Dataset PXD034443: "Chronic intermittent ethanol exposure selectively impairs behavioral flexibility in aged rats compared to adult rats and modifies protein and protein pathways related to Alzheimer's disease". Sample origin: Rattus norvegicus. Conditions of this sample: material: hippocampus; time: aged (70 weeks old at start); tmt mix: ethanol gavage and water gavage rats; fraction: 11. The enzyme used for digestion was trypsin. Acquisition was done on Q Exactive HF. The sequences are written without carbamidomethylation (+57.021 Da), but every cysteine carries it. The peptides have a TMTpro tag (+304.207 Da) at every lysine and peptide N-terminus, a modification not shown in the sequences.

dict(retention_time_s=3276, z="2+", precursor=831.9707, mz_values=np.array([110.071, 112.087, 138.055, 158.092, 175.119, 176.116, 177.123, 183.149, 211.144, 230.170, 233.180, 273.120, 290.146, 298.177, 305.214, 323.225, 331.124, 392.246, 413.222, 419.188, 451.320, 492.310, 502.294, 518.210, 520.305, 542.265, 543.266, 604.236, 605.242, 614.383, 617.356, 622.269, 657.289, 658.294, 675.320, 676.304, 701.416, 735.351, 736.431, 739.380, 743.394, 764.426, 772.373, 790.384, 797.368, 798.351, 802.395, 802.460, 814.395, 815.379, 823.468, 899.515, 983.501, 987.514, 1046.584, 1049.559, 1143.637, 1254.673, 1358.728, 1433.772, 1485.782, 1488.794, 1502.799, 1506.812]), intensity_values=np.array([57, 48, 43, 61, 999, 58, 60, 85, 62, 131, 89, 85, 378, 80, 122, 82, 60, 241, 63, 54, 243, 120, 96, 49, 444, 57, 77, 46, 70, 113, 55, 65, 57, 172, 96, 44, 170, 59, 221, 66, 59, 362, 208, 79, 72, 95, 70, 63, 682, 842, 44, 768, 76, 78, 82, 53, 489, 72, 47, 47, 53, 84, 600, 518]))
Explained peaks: 305.21 [intact tag], 392.25 [b1], 451.32 [y1], 492.31 [a2], 502.29 [b2-18], 520.31 [b2], 614.38 [y2], 617.36 [b3], 701.42 [y3], 736.43 [a4], 764.43 [b4], 802.46 [y4], 899.52 [y5], 1046.58 [y6], 1049.56 [b7], 1143.64 [y7], 1254.67 [y8-17]
Peptide call: SQPFPTSYK (99%)
Mods: only the fixed ones
Elemental formula: C65[13C]14H121N13[15N]4O21
Mass error: -0.3 ppm
Intensity explained: 35%
Bonds covered: 8 of 8
Protein match: Galactocerebrosidase (Galc, G3V6H1)
Protein positions: 483-491
Taxon: Rattus norvegicus
Stretches of unproven order: none